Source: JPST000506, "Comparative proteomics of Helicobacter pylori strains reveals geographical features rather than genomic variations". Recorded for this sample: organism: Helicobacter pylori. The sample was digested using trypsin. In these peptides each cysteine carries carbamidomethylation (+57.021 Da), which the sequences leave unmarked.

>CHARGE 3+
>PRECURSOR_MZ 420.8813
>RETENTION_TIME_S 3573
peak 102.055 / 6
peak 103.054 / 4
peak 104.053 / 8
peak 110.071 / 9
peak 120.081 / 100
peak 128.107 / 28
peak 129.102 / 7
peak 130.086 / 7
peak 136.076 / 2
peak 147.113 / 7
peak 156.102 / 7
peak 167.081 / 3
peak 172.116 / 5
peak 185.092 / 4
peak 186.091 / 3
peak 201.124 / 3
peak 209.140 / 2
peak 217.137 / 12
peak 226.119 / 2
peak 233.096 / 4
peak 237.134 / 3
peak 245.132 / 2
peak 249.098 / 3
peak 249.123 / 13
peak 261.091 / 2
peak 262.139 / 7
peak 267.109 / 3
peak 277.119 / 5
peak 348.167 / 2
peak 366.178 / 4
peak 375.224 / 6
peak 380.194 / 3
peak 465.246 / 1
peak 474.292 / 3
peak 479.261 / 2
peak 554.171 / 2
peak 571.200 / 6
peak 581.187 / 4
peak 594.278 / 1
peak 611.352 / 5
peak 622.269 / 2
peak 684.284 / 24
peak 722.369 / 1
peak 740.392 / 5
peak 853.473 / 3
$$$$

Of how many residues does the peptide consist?
The peptide has 10 residues.

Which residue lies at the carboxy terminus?
K, that is, lysine.

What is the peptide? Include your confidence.
FEMIEHVLDK - 99%

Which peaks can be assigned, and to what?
{"147.11": "y1", "262.14": "y2", "375.22": "y3", "474.29": "y4", "611.35": "y5", "740.39": "y6", "853.47": "y7", "277.12": "b2", "129.10": "y1-H2O", "130.09": "y1-NH3", "249.12": "a2", "209.14": "int. HV-CO", "217.14": "int. MI-CO", "233.10": "int. EM-CO", "237.13": "int. HV", "245.13": "int. MI", "249.10": "int. EH-H2O", "261.09": "int. EM", "267.11": "int. EH", "348.17": "int. EHV-H2O", "366.18": "int. EHV", "380.19": "int. IEH", "465.25": "int. HVLD", "479.26": "int. IEHV", "102.06": "immonium E", "104.05": "immonium M", "110.07": "immonium H", "120.08": "immonium F"}

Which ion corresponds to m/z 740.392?
The ion at m/z 740.392 is y6, corresponding to the last 6 residues (EHVLDK), charge 1+.